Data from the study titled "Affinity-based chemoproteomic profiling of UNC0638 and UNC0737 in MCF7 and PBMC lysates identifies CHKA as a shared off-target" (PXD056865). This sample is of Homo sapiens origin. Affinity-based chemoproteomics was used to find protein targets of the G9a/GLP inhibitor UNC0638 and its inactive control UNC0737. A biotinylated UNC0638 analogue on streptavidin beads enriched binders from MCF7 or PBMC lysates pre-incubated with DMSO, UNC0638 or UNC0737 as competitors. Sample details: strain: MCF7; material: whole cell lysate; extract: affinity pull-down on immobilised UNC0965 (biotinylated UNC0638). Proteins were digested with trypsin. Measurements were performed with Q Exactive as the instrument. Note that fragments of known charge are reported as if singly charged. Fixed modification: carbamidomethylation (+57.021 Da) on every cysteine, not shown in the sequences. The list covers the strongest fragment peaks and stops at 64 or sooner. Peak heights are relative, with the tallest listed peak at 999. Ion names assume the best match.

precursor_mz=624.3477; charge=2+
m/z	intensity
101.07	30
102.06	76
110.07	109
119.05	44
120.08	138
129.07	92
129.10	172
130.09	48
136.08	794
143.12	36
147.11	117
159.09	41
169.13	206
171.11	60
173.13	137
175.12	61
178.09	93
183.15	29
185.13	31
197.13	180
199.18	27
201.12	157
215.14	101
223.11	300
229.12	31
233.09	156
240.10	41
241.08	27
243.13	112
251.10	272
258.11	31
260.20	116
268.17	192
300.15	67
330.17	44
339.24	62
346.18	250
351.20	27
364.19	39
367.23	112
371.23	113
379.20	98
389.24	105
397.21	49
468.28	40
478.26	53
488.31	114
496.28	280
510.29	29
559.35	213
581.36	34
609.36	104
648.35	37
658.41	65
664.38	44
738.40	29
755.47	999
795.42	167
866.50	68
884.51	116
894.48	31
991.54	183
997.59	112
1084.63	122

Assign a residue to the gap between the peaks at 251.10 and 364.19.
With a residue mass of 113.08, leucine or isoleucine (L/I) matches the gap of 113.09.

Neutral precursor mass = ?
1246.681 Da, the result of (m/z minus 1.00728) times 2.

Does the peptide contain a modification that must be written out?
No, none.

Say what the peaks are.
102.06 immonium E | 129.10 y_1-H2O+ | 130.09 y_1-NH3+ | 136.08 immonium Y | 143.12 int(VA-CO) | 147.11 y_1+ | 169.13 int(PV-CO) | 171.11 int(VA) | 173.13 int(SL-CO) | 197.13 int(PV) | 201.12 int(SL) | 215.14 int(LE-CO) | 223.11 a_2+ | 229.12 int(VE) | 233.09 b_2-H2O+ | 243.13 int(LE) | 251.10 b_2+ | 260.20 y_2+ | 268.17 int(PVA) | 300.15 int(AVE) | 330.17 int(SLE) | 346.18 b_3-H2O+ | 364.19 b_3+ | 367.23 int(PVAV) | 371.23 y_3-H2O+ | 389.24 y_3+ | 397.21 int(EPVA) | 488.31 y_4+ | 496.28 int(PVAVE) | 559.35 y_5+ | 609.36 int(PVAVEL) | 658.41 y_6+ | 755.47 y_7+ | 866.50 y_8-H2O+ | 884.51 y_8+ | 997.59 y_9+ | 1084.63 y_10+

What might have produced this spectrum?
YSLEPVAVELK 0.99

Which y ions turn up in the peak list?
y1, y2, y3, y4, y5, y6, y7, y8, y9 and y10.

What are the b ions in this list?
b2 and b3.

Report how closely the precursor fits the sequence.
The computed m/z is 624.3477; the error is therefore 0.0 ppm.

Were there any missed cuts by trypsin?
None were missed.